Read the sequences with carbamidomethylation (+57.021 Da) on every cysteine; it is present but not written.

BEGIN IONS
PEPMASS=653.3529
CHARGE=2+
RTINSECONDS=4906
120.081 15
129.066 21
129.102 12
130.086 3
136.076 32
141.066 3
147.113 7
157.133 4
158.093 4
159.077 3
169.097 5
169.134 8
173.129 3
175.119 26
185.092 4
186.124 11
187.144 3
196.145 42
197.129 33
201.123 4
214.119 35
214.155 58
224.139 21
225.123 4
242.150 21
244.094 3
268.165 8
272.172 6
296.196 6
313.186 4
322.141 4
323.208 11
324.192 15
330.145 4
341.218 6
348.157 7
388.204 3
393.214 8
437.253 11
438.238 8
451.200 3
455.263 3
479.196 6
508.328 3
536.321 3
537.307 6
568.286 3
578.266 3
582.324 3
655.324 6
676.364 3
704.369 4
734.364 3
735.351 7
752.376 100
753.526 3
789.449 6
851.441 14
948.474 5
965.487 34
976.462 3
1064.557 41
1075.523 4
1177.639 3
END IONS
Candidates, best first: {"QIVNVPSYMVR": "99%"}
Modified residues: none; Monoisotopic mass: 1304.6911 Da; Precursor mass error: +0.1 ppm; Bond coverage: 8 of 10; Precursor neutral mass: 1304.691 Da; Order not shown by the fragments: Y8-V10
Fragment assignments: y6 752.376, a2 214.155, y9 1064.557, internal VN 214.119, y8 965.487, internal VP 197.129, Y immonium 136.076, y1 175.119, b2-H2O 224.139, b2 242.150, b3-NH3 324.192, y7 851.441, b4-H2O 437.253, internal VN-CO 186.124, b3-H2O 323.208, internal VP-CO 169.134, b4-NH3 438.238, internal PSY 348.157, y6-NH3 735.351, b5-NH3 537.307, y5 655.324, internal PSYM 479.196, b3 341.218, internal PSY-H2O 330.145, y1-NH3 158.093, b2-NH3 225.123, internal VNV 313.186, internal PS 185.092, y6-H2O 734.364, b5-H2O 536.321, internal PSYMV 578.266, b4 455.263, y4 568.286, y3-NH3 388.204, y10 1177.639

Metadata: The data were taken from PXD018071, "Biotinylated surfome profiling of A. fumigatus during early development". Organism: Aspergillus fumigatus CEA10. Conditions of this sample: strain: CEA10; extract: SDS buffer extract. Digestion: trypsin. Source instrument: Q Exactive HF.